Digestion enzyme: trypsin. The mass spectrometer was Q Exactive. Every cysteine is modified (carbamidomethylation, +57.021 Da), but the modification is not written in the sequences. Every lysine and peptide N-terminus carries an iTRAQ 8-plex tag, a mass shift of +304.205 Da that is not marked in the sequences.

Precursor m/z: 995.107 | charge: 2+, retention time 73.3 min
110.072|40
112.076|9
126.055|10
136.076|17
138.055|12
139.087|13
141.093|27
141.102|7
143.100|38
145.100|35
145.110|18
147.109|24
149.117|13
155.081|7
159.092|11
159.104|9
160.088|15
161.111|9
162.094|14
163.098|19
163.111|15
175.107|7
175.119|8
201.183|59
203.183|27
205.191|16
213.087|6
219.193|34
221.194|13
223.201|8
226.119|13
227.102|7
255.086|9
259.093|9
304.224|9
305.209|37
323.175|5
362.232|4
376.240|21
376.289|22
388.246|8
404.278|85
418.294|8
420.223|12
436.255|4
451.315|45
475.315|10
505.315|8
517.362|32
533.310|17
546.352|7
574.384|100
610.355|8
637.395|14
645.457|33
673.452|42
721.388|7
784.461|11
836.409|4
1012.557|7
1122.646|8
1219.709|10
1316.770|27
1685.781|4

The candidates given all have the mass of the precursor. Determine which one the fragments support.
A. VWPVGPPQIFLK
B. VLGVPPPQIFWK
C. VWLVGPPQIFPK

VLGVPPPQIFWK, listed as B.

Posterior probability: 99%
Fragment ions:
451.315	y1
637.395	y2
784.461	y3
1122.646	y6
1219.709	y7
610.355	y7^2
1316.770	y8
404.278	b1
517.362	b2
574.384	b3
673.452	b4
376.289	a1
645.457	a4
420.223	int PPPQ
436.255	int PPQI
159.092	immonium W
305.209	tag ion